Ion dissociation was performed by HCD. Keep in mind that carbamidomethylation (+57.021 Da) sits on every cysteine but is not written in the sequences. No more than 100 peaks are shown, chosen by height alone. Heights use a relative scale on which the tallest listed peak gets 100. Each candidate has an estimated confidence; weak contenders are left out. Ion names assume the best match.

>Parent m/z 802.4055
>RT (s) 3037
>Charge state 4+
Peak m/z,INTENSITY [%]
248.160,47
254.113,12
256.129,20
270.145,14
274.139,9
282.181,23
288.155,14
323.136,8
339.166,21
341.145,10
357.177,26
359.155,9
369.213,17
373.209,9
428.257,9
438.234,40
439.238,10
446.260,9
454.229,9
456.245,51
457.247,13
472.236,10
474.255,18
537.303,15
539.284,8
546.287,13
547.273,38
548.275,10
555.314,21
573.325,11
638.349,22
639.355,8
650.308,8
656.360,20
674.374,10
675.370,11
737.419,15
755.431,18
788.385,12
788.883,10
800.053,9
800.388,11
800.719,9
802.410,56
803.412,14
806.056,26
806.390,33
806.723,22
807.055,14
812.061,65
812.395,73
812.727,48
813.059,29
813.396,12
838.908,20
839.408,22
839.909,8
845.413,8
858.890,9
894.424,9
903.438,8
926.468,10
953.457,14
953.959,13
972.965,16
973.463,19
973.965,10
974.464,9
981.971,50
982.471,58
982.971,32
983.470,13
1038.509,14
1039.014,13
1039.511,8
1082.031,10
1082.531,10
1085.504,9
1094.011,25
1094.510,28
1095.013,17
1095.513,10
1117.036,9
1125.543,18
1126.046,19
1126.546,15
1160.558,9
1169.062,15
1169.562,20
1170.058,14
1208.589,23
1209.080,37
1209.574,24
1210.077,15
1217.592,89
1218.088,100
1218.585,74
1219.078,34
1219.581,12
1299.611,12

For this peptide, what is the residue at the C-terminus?
Lysine (K)

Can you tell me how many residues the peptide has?
The peptide has 30 residues.

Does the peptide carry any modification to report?
Yes, this peptide has deamidation on N28.

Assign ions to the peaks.
248.160 (y2); 270.145 (b3-18); 274.139 (y5^2+); 288.155 (b3); 357.177 (b4-18); 359.155 (int. PSSS); 373.209 (int. SSVV); 446.260 (a5); 456.245 (b5-18); 457.247 (b5-18 isotope); 474.255 (b5); 547.273 (y5); 548.275 (y5 isotope); 555.314 (b6-18); 573.325 (b6); 650.308 (y11^2+); 656.360 (b7-18); 674.374 (b7); 675.370 (y6); 755.431 (b8-18); 788.385 (y13^2+); 788.883 (y13^2+ isotope); 802.410 (precursor^4+); 812.061 (y22^3+); 812.395 (y22^3+ isotope); 812.727 (y22^3+ 2nd isotope); 813.059 (y22^3+ 3rd isotope); 838.908 (y14^2+); 839.408 (y14^2+ isotope); 839.909 (y14^2+ 2nd isotope); 894.424 (y15-17^2+); 926.468 (y8); 953.457 (y16^2+); 953.959 (y16^2+ isotope); 972.965 (y17-18^2+); 973.463 (y17-18^2+ isotope); 973.965 (y17-18^2+ 2nd isotope); 974.464 (y17-18^2+ 3rd isotope); 981.971 (y17^2+); 982.471 (y17^2+ isotope); 982.971 (y17^2+ 2nd isotope); 983.470 (y17^2+ 3rd isotope); 1038.509 (y18^2+); 1039.014 (y18^2+ isotope); 1039.511 (y18^2+ 2nd isotope); 1082.031 (y19^2+); 1082.531 (y19^2+ isotope); 1117.036 (y20-17^2+); 1125.543 (y20^2+); 1126.046 (y20^2+ isotope); 1126.546 (y20^2+ 2nd isotope); 1160.558 (y21-17^2+); 1169.062 (y21^2+); 1169.562 (y21^2+ isotope); 1170.058 (y21^2+ 2nd isotope); 1208.589 (y22-18^2+); 1217.592 (y22^2+); 1218.088 (y22^2+ isotope); 1218.585 (y22^2+ 2nd isotope); 1219.078 (y22^2+ 3rd isotope); 1299.611 (y11)

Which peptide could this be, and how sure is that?
SLSSVVTVPSSSLGTQTYICNVNHKPSN(deam)TK [almost certain, 99%]

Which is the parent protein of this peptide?
Immunoglobulin gamma-1 heavy chain (P0DOX5), residues 183 to 212 (other genes whose proteins hold it: 1).

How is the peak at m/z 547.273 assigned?
At m/z 547.273: y5, corresponding to the last 5 residues (PSNTK), charge 1+.